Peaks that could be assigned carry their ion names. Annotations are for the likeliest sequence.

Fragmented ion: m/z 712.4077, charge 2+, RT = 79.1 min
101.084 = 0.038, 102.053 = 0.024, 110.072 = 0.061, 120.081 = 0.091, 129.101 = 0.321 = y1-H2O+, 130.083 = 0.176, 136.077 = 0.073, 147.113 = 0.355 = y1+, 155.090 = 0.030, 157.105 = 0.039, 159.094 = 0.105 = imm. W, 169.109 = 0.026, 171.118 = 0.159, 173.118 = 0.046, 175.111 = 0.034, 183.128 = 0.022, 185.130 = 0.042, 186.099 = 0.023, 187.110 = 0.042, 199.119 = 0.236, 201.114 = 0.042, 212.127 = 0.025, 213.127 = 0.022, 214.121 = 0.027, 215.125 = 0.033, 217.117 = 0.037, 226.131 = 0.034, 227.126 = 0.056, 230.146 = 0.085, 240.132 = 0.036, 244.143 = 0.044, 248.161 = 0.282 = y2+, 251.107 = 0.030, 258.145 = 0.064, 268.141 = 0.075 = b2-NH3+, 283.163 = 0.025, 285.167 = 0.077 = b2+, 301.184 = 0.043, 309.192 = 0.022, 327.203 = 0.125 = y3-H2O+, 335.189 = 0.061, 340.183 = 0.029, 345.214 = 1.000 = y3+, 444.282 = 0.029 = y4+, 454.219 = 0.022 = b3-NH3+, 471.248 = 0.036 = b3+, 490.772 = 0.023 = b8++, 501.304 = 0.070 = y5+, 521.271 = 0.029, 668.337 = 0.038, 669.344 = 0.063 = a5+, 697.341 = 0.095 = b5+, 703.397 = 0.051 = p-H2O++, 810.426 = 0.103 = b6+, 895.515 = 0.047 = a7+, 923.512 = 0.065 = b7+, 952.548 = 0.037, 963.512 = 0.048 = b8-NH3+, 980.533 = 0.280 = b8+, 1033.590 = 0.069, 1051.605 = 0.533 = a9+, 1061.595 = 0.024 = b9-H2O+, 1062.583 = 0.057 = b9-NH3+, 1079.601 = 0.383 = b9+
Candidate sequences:
- QRWPELIGVPTK (0.99)
Mods: none | Chemical formula: C66H106N18O17 | Monoisotopic mass: 1422.7983 Da | Share of listed intensity explained: 68% | From protein: Wound-induced proteinase inhibitor 1 (P08454) | Protein positions: 45-56 | Organism: Solanum tuberosum | Residues whose order the peaks leave open: Q1-R2, P4-E5

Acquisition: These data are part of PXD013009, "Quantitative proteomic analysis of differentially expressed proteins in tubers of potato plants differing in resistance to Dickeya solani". Organism(s): Solanum tuberosum. Sample details: material: tuber tissue. Peptides were generated by digestion with trypsin. The spectra were recorded on Q Exactive.